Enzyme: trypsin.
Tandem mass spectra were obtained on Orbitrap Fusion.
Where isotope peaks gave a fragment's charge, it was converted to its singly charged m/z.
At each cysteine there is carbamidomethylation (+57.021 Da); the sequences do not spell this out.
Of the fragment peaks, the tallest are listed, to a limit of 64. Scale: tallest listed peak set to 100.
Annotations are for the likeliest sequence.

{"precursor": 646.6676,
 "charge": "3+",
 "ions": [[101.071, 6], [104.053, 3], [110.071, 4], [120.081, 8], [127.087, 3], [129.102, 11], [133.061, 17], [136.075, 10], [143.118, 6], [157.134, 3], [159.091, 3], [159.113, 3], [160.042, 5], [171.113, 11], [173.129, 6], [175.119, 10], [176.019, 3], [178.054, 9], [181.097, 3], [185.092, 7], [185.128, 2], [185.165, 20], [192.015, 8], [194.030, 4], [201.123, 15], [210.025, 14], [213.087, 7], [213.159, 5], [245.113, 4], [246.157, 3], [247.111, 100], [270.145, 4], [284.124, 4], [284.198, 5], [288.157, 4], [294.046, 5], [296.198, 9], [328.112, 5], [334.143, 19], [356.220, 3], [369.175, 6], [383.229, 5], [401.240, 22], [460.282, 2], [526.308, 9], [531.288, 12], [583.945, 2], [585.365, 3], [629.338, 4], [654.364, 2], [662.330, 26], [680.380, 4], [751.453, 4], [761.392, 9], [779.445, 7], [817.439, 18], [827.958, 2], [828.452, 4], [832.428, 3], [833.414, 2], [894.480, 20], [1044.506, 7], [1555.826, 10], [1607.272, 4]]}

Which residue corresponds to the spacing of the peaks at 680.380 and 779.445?
The gap is 99.065, which matches valine (V), residue mass 99.068.

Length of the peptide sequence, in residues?
18 residues in total.

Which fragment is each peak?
{"y1": 175.119, "y2": 246.157, "y5": 531.288, "y6": 662.330, "y7": 761.392, "y8": 832.428, "y10": 1044.506, "b4": 526.308, "b6": 680.380, "b7": 779.445, "b8": 894.480, "b2-NH3^2+": 127.087, "a7": 751.453, "int PDA": 284.124, "int DPD": 328.112, "int PGVD": 369.175, "imm. Q": 101.071, "imm. M": 104.053}

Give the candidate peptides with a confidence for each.
LRQQPGVDPDAVMEGVAR (confidence 0.99)

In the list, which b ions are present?
b4, b6, b7 and b8.

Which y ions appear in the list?
y1, y2, y5, y6, y7, y8 and y10.

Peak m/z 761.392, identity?
m/z: 761.392 | Ion: y7 | Description: the last 7 residues (VMEGVAR), charge 1+

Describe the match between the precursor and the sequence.
Theoretical m/z 646.6669; mass error +1.1 ppm.